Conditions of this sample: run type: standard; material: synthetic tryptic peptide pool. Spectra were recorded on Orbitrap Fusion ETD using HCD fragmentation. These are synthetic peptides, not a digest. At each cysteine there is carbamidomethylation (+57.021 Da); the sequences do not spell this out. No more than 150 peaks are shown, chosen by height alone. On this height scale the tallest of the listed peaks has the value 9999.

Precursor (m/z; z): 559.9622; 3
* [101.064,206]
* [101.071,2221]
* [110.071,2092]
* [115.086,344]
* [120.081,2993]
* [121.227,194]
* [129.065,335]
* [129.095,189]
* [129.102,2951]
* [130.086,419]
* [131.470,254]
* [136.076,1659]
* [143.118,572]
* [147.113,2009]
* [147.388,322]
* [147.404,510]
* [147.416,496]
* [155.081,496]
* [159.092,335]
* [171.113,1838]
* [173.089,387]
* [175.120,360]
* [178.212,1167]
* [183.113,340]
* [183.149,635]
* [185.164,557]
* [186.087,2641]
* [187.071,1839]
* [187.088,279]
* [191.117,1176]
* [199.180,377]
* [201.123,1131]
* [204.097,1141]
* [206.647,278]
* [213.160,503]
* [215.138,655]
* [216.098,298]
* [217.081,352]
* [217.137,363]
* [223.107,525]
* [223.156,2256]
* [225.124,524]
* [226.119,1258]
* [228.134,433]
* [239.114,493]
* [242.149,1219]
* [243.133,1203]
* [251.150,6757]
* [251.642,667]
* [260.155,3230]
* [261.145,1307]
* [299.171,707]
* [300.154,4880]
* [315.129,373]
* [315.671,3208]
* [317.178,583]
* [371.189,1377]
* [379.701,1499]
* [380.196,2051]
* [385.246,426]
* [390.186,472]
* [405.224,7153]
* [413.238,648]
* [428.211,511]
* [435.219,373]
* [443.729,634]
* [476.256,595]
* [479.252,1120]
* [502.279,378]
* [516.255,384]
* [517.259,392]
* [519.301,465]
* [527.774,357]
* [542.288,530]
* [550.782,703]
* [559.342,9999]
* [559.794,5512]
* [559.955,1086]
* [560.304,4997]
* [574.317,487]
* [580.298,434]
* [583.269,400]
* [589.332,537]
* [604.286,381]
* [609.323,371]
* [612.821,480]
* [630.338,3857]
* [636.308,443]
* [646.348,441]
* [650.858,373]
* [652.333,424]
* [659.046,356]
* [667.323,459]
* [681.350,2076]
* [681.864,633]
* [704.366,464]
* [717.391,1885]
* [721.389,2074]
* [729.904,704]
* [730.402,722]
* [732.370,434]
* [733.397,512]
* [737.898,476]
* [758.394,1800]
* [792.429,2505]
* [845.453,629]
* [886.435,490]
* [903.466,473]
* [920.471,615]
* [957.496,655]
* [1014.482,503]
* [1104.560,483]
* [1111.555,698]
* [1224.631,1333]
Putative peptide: HLPGPQQQAFKELQG
Assignment confidence: 0.99
Theoretical neutral mass: 1676.8635 Da; Precursor mass error: +0.8 ppm; Share of listed intensity explained: 53%; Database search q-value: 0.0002; Measured neutral mass: 1676.865 Da; Cleavage: one end was not made by the enzyme; Residues whose order the peaks leave open: H1-L2, P3-G4, K11-E12, Q14-G15
Fragment matches:
m/z 405.22: b4
m/z 251.15: b2
m/z 300.15: y3-NH3
m/z 630.34: b6
m/z 315.67: b6++
m/z 120.08: immonium F
m/z 186.09: y2-H2O
m/z 792.43: y7
m/z 223.16: a2
m/z 101.07: immonium Q
m/z 110.07: immonium H
m/z 681.35: b12++
m/z 721.39: y6
m/z 380.20: PGPQ internal
m/z 187.07: y2-NH3
m/z 758.39: b7
m/z 379.70: b7++
m/z 371.19: b7-NH3++
m/z 226.12: PQ internal
m/z 242.15: LQ internal
m/z 243.13: EL internal
m/z 204.10: y2
m/z 479.25: b9++
m/z 559.96: precursor+++
m/z 730.40: a7
m/z 299.17: y3-H2O
m/z 251.64: b5++
m/z 215.14: EL-CO internal
m/z 957.50: b9
m/z 443.73: b8++
m/z 920.47: y8
m/z 476.26: AFKE internal
m/z 317.18: y3
m/z 225.12: EL-H2O internal
m/z 428.21: y4-H2O
m/z 155.08: PG internal
m/z 574.32: y5
m/z 1104.56: b10
m/z 737.90: b13++
m/z 903.47: y8-NH3
m/z 704.37: y6-NH3
m/z 636.31: PGPQQQ internal
m/z 580.30: y10-NH3++
m/z 516.26: y9-NH3++
m/z 502.28: b5
m/z 435.22: b8-NH3++
m/z 187.09: y2-H2O 13C